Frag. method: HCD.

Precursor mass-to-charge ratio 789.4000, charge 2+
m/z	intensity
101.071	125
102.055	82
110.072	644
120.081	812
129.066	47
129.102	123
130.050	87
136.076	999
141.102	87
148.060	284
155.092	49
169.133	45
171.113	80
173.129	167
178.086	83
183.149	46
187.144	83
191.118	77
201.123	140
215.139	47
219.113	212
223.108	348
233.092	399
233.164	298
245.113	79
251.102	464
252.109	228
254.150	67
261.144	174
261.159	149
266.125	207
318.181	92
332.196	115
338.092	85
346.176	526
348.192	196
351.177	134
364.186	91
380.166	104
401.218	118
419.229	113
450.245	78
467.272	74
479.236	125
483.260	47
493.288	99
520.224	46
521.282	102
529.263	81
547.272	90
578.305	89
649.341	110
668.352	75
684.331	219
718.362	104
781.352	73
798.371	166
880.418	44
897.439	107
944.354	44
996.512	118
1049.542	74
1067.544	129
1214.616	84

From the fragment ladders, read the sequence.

From precursor m/z 789.4000 and charge 2+, the neutral mass comes to 1576.785 Da.

The y ions, taken from the C-terminus, build up from water plus a proton (19.018):
y1 148.060: +129.042 = E
y2 261.144: +113.084 = L/I
y? 547.272: +286.128 = a stretch of undetermined residues
y? 684.331: +137.059 = H
y? 798.371: +114.040 = N
y? 897.439: +99.068 = V
y? 996.512: +99.073 = V
y? 1067.544: +71.032 = A
y? 1214.616: +147.072 = F
From: last y ion; to: whole peptide (MH+); difference: 363.18 = a stretch of undetermined residues

b ladder from the N-terminus, baseline proton = 1.007:
b2 251.102: +250.095 = a gap, perhaps S + Y
b3 364.186: +113.084 = L/I

Together the steps give <gap 250.095>LFAVVNH<gap 286.128>LE, with each open stretch written as its mass. Read L as L or I.

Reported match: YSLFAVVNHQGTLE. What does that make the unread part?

- YS: calculated 250.095, observed 250.095
- QGT: calculated 286.128, observed 286.128
Total: 1576.789 Da calculated, 1576.785 Da from the precursor.

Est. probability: 0.99
Labelled peaks:
Q immonium 101.07
E immonium 102.06
H immonium 110.07
F immonium 120.08
y1-H2O 130.05
Y immonium 136.08
y1 148.06
AV internal 171.11
SL-CO internal 173.13
TL-CO internal 187.14
FA-CO internal 191.12
SL internal 201.12
TL internal 215.14
FA internal 219.11
a2 223.11
b2-H2O 233.09
LF-CO internal 233.16
b2 251.10
NH internal 252.11
y2 261.14
LF internal 261.16
HQ internal 266.13
FAV internal 318.18
LFA internal 332.20
b3-H2O 346.18
SLF internal 348.19
VNH internal 351.18
b3 364.19
NHQ internal 380.17
SLFA internal 419.23
VVNH internal 450.25
VNHQ internal 479.24
y5-H2O 529.26
y5 547.27
y6 684.33
y7-NH3 781.35
y7 798.37
y8-NH3 880.42
y8 897.44
y9 996.51
y10-H2O 1049.54
y10 1067.54
y11 1214.62